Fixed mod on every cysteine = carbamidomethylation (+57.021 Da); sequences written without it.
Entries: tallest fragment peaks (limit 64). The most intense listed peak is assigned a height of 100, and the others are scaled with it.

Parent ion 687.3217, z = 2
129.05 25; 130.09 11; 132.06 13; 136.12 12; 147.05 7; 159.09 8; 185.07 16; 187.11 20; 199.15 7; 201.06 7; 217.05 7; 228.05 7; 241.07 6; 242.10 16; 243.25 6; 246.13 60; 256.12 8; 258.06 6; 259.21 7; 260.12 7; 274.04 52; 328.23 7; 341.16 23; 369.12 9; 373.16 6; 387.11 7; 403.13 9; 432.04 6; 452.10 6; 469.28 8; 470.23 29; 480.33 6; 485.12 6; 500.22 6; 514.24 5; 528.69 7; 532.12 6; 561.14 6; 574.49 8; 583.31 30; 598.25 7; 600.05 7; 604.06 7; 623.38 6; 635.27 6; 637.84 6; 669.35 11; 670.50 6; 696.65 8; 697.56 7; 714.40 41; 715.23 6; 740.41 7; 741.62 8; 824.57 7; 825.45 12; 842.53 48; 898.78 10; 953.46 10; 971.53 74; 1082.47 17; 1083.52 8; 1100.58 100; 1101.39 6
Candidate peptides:
1. SWEEQMIEVGR[Label:13C(6)15N(4)]: 99%
Modifications: a heavy SILAC label on R11
Chemical formula: C52[13C]6H90N12[15N]4O20S
Monoisotopic mass: 1372.6321 Da
Precursor error: -2.3 ppm
Backbone bonds with an ion: 9 of 10
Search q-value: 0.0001
Ions assigned:
y9	1100.58
y8	971.53
a2	246.13
b2	274.04
y7	842.53
y6	714.40
y5	583.31
y4	470.23
y3	341.16
y9-H2O	1082.47
y2	242.10
y1	185.07
y7-NH3	825.45
y8-H2O	953.46
b3	403.13
b2-H2O	256.12
imm. W	159.09
b4	532.12
y9 iso1	1101.39
y6 iso1	715.23
b4-H2O	514.24

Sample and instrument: Sample: Homo sapiens. Conditions of this sample: strain: HEK293 Flp-In T-REx; material: whole cell lysate; medium: SILAC DMEM high glucose with 10% dialyzed FBS; time: 72 h after siRNA transfection; silac mix: TRABD siRNA versus non-targeting siRNA. Digested with trypsin. Mass spectrometer Orbitrap Ascend, fragmentation HCD. The fragment scans are low resolution (about ±0.5 m/z).